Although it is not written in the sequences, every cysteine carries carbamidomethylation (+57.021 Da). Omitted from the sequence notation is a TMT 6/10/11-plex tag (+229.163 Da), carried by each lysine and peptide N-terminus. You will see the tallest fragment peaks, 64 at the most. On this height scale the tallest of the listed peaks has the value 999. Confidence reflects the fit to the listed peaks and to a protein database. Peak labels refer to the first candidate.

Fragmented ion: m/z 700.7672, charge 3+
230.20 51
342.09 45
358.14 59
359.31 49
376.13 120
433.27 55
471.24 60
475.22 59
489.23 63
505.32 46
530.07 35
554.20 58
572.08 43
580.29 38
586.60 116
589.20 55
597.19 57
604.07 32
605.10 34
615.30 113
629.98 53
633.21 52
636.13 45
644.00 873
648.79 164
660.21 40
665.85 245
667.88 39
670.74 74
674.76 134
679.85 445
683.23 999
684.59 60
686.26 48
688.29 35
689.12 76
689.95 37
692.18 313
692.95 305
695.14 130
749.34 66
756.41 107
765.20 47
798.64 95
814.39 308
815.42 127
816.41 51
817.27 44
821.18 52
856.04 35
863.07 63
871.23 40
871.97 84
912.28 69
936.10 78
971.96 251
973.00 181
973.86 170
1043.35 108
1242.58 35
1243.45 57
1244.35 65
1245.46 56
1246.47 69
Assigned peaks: 376.13 [y1 +K]; 505.32 [y2 +E]; 814.39 [y5 +PLV]; 586.60 [y6 2+ +K]; 756.41 [y9 2+ +VQL]; 821.18 [y10 2+ +E]; 871.97 [y11 2+ +T]; 589.20 [b3 +ETE]; 688.29 [b4 +V]; 644.00 [b7 2+ +QLK]; 692.18 [b8 2+ +P]; 798.64 [b10 2+ +LV]; 695.14 [parent-H2O 3+]; 815.42 [y5 M+1]
Peptide matches:
1) ETEVQLKPLVEK 99%
Modifications: only the fixed ones; Chemical formula: C87[13C]12H169N18[15N]3O27; Theoretical neutral mass: 2099.2810 Da; Mass error: -0.6 ppm; Share of listed intensity explained: 32%; Bonds covered: 9 of 11; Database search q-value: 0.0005; Measured neutral mass: 2099.280 Da; Order not fixed by the main ion series: Q5-L6, L9-V10

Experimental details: Organism(s): Mus musculus. Proteins were cut into peptides with trypsin. The data were collected using CID fragmentation. Fragment m/z values are accurate only to about 0.5.